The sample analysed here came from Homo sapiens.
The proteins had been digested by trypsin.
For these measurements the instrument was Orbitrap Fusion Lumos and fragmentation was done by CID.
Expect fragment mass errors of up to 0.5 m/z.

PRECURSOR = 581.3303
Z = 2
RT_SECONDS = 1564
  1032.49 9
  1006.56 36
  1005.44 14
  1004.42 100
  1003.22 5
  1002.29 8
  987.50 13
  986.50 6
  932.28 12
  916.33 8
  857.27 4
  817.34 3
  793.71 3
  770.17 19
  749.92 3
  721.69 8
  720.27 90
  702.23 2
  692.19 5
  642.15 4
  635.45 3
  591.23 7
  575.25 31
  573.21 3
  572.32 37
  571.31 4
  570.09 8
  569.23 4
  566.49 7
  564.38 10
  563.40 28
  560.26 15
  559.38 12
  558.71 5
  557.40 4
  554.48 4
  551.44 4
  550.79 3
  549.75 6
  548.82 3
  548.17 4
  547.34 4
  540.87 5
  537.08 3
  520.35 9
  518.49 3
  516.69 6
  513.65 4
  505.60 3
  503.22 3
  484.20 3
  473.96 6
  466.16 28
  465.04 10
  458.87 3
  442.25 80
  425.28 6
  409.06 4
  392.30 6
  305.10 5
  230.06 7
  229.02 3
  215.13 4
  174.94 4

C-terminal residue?
Residue: arginine (R).

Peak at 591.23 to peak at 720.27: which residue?
The interval measures 129.04 and matches glutamate (E), residue mass 129.04.

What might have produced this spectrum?
(+304.21)-SQAEPVAR - confident, 99%

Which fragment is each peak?
ion	m/z
b_4	720.27
y_4	442.25
prec-H2O²⁺	572.32
a_3	563.40
y_7	770.17
b_7	987.50
b_2	520.35
b_6	916.33
b_3	591.23
b_1	392.30
y_6	642.15
y_1	174.94
b_5	817.34
b_2-NH3	503.22
y_2-NH3	229.02
b_4-H2O	702.23

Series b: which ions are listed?
b1, b2, b3, b4, b5, b6 and b7.

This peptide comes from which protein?
KN motif and ankyrin repeat domain-containing protein 3 (KANK3, Q6NY19), residues 592 to 599.

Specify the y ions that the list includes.
y1, y4, y6 and y7.